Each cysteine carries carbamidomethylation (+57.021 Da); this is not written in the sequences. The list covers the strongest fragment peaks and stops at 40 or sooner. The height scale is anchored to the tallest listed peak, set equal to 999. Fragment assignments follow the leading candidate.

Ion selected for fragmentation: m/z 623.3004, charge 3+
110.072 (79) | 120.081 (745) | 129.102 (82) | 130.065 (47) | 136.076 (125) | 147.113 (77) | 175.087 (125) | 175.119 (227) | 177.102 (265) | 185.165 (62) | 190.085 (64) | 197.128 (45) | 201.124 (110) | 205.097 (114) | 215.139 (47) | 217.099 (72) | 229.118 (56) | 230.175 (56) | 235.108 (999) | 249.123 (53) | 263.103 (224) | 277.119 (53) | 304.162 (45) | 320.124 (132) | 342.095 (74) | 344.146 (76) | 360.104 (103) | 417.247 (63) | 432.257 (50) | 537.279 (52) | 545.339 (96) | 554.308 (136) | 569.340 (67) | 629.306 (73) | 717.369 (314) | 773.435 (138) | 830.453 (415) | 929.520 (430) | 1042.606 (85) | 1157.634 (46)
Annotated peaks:
175.119 → y1
304.162 → y2
417.247 → y3
554.308 → y4
717.369 → y5
830.453 → y6
929.520 → y7
1042.606 → y8
1157.634 → y9
263.103 → b2
320.124 → b3
537.279 → y4-NH3
235.108 → a2
177.102 → internal FG-CO
201.124 → internal DI-CO
205.097 → internal FG
229.118 → internal DI
249.123 → internal FE-CO
277.119 → internal FE
342.095 → internal EDD-H2O
344.146 → internal DDI
360.104 → internal EDD
110.072 → imm(H)
120.081 → imm(F)
136.076 → imm(Y)
Candidates:
  DFGFEDDIVIYHLER, firm, 99%
PTMs: none
Molecular formula: C86H122N20O27
Error: +0.3 ppm
Share of listed intensity explained: 82%

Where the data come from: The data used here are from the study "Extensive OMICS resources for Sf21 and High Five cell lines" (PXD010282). Species listed for the study: Spodoptera frugiperda and Trichoplusia ni. Experimental condition: strain: Sf21; material: cells; extract: tryptic peptides, high pH reversed-phase prefractionated; method: MaxQuant Andromeda peak list, HCD FTMS. Protease used: trypsin. These are deconvoluted peaks, so an ion of higher charge, the precursor included, can appear at its 1+ m/z.